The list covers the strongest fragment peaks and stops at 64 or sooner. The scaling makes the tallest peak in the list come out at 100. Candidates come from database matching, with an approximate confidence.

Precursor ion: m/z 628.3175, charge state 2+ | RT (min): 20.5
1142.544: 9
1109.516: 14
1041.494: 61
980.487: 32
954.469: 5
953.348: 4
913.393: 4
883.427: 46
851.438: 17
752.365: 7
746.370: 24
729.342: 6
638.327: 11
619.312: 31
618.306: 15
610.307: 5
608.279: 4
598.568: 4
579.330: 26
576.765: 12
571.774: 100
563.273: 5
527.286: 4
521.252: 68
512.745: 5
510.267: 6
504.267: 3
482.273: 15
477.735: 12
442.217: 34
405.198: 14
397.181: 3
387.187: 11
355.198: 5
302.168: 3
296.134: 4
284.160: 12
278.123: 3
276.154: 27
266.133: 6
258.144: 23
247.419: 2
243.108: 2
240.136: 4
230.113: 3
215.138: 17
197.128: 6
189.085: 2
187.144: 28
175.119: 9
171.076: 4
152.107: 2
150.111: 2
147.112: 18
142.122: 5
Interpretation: ITSAHQNVEEK 0.99
Calculated monoisotopic mass: 1254.6204 Da
Matched intensity: 87%
Bond coverage: 10 of 10
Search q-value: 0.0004
Annotation: y10++ 571.774 | y9++ 521.252 | y9 1041.494 | y7 883.427 | y7++ 442.217 | b9 980.487 | prec-H2O++ 619.312 | a2 187.144 | y2 276.154 | y6 746.370 | y2-H2O 258.144 | y1 147.112 | b8 851.438 | b2 215.138 | y5 618.306 | a5 482.273 | b10 1109.516 | y3 405.198 | y8++ 477.735 | b3-H2O 284.160 | b6 638.327 | y3-H2O 387.187 | y10 1142.544 | b7 752.365 | b5 510.267 | b2-H2O 197.128 | y6-NH3 729.342 | b4-H2O 355.198 | y8 954.469 | internal SAH 296.134 | internal TS-H2O 171.076 | internal TSAH 397.181 | y4 504.267 | internal SAH-H2O 278.123 | b3 302.168 | internal TS 189.085 | internal QN 243.108

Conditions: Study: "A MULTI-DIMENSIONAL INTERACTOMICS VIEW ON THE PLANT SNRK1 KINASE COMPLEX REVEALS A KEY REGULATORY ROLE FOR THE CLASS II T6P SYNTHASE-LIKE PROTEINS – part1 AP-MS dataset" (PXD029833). The specimen is from Arabidopsis thaliana. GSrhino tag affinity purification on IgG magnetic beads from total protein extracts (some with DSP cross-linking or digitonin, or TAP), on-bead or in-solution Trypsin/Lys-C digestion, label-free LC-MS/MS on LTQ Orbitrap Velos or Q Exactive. Proteins were subjected to digestion with trypsin.